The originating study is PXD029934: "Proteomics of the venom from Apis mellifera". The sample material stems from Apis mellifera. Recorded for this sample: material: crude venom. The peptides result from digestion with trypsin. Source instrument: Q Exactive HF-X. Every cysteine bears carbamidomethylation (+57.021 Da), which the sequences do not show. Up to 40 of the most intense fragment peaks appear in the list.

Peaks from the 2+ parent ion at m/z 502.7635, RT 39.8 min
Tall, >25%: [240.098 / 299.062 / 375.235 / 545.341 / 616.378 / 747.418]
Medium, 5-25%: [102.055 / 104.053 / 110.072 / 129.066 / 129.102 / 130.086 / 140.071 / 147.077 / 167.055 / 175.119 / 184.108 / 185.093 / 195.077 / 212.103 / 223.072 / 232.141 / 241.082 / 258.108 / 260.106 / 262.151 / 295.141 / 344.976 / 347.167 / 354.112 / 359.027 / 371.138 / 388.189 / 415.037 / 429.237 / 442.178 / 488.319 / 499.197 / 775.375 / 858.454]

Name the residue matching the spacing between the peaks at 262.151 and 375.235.
The difference is 113.084, which corresponds to leucine or isoleucine (L/I), residue mass 113.084.

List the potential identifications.
1) EQMAGILSR | 99%

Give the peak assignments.
175.12: y1
262.15: y2
375.24: y3
488.32: y4
545.34: y5
616.38: y6
747.42: y7
258.11: b2
858.45: y8-NH3
429.24: y8-H2O(2+)
240.10: b2-H2O
241.08: b2-NH3
371.14: b3-H2O
442.18: b4-H2O
499.20: b5-H2O
102.06: a1
129.07: internal AG
260.11: internal QM
104.05: immonium M

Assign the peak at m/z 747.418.
The peak at m/z 747.418 is the ion y7, which here means the last 7 residues (MAGILSR), charge 1+.

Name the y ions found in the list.
y1, y2, y3, y4, y5, y6 and y7.

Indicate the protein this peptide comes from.
Icarapin-like (Q5BLY4), residues 101 to 109; number of other genes with the same peptide: 1.